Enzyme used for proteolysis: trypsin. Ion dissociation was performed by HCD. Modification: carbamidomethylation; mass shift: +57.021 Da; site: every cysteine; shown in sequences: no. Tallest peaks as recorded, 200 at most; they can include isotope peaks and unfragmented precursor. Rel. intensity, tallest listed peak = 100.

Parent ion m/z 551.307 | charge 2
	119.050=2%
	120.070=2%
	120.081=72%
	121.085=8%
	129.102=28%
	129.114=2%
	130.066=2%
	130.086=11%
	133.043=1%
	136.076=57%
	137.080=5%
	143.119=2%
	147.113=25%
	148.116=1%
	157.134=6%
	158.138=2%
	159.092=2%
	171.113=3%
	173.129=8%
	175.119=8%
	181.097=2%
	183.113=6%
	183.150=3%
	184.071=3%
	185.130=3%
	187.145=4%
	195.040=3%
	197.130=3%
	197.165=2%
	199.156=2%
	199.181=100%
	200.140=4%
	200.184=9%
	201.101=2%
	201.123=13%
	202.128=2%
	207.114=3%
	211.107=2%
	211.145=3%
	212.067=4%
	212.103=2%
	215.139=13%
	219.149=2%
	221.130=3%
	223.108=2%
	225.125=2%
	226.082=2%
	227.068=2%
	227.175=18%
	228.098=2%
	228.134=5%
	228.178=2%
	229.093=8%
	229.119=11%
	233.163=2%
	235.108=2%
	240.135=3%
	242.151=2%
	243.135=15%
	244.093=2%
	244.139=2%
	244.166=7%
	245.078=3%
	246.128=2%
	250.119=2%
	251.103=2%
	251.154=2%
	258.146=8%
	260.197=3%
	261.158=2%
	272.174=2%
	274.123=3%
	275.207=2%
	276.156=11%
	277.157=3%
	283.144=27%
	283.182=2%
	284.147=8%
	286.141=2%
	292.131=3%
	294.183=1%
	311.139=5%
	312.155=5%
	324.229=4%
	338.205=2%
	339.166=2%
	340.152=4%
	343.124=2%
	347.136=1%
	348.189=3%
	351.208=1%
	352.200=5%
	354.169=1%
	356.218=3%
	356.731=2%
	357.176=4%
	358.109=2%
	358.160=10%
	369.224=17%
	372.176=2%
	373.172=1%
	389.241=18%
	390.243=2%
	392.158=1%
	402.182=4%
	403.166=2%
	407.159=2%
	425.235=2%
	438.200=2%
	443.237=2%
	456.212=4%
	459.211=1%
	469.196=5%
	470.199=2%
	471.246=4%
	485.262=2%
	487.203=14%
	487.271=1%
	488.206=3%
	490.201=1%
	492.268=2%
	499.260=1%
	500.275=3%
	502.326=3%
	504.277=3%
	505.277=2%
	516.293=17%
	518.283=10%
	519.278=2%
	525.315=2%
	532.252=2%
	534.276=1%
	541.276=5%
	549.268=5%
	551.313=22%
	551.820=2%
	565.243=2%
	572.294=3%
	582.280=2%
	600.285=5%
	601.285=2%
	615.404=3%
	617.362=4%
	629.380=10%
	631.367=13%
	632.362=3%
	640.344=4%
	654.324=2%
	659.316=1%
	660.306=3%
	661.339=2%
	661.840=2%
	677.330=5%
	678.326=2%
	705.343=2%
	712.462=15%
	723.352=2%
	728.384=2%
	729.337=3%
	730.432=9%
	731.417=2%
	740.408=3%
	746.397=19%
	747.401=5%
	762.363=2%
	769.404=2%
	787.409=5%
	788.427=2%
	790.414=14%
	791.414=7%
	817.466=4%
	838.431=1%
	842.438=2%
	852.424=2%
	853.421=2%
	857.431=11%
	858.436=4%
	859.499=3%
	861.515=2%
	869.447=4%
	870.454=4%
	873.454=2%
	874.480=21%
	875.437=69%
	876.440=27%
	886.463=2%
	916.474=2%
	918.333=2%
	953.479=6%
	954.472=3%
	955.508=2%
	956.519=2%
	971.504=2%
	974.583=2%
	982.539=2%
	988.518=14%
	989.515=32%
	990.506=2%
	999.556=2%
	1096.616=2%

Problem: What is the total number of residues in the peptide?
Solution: It contains 9 residues.

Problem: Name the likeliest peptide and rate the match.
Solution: LIEDIELEK [99%]

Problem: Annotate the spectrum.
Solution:
y1-H2O+	129.102
y1-NH3+	130.086
y1+	147.113
y1+ iso1	148.116
a2+	199.181
a2+ iso1	200.184
b2+	227.175
b2+ iso1	228.178
y2-H2O+	258.146
y2+	276.156
y2+ iso1	277.157
b3-H2O+	338.205
internal-IED-H2O	340.152
internal-ELE-H2O	354.169
b3+	356.218
internal-IED	358.160
internal-ELE	372.176
y3+	389.241
y3+ iso1	390.243
b4+	471.246
internal-IELE	485.262
internal-EDIE	487.203
internal-EDIE iso1	488.206
y4-H2O+	500.275
y4+	518.283
y5+	631.367
y6-H2O+	728.384
y6+	746.397
y6+ iso1	747.401
y7-H2O+	857.431
y7-H2O+ iso1	858.436
y7+	875.437
y7+ iso1	876.440
b8+	955.508
b8+ iso1	956.519
y8+	988.518
Likely interfering peptide: IDGSTIFPPR, charge 2, m/z 551.80; its peaks: y1+ 175.119, b2+ 229.119, y2+ 272.174, b3+ 286.141, y3+ 369.224, b4+ 373.172, y4+ 516.293, y5+ 629.380, y8+ 874.480